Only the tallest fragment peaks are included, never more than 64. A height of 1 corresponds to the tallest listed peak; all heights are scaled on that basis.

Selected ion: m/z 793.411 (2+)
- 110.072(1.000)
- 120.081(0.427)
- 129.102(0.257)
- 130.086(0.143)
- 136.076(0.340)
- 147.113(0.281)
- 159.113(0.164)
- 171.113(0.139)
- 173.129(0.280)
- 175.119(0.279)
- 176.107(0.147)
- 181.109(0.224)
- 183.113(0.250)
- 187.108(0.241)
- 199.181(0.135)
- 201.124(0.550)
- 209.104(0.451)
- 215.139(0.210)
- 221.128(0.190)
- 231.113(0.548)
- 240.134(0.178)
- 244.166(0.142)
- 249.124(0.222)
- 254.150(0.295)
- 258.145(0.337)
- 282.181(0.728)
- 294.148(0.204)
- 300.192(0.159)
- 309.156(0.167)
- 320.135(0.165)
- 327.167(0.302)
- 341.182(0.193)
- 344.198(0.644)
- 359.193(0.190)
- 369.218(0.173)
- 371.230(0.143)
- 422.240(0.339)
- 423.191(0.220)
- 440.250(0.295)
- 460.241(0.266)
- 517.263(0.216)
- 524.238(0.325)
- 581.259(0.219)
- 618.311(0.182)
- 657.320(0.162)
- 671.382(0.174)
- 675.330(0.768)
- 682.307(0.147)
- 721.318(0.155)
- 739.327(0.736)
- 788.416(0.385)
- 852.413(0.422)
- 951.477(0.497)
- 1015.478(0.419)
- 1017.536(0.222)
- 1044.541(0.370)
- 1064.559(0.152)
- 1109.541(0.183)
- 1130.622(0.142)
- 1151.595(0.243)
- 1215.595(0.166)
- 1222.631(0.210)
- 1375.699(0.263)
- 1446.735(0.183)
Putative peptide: ISVASLYLGTGTM(ox)EK (confidence 0.99)
Theoretical neutral mass: 1584.8069 Da
Matched intensity: 52%
Bond coverage: 11 of 14
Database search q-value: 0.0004
Residues whose order the peaks leave open: I1-S2, S5-L6, M13-E14
Marked peaks: 675.33 = y7-CH4SO, 739.33 = y7, 282.18 = b3-H2O, 201.12 = b2, 951.48 = y9-CH4SO, 852.41 = y8, 1015.48 = y9, 788.42 = y8-CH4SO, 136.08 = Imm-Y, 258.15 = y2-H2O, 524.24 = y4, 440.25 = b5-H2O, 147.11 = y1, 173.13 = a2, 460.24 = y4-CH4SO, 129.10 = y1-H2O, 183.11 = b2-H2O, 1151.60 = y11-CH4SO, 423.19 = y3, 581.26 = y5, 517.26 = y5-CH4SO, 1222.63 = y12-CH4SO, 359.19 = y3-CH4SO, 618.31 = y6-CH4SO, 1215.60 = y11, 300.19 = b3, 721.32 = y7-H2O, 1064.56 = y10-CH4SO, 682.31 = y6, 130.09 = y1-NH3, 371.23 = b4

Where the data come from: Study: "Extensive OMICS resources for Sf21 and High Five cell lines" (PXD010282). Species in the dataset: Spodoptera frugiperda and Trichoplusia ni. Recorded for this sample: strain: Sf21; material: cells; extract: tryptic peptides, high pH reversed-phase prefractionated; method: MaxQuant Andromeda peak list, HCD FTMS. Proteins were proteolysed with trypsin. Charge deconvolution was applied to those fragments whose charge was readable.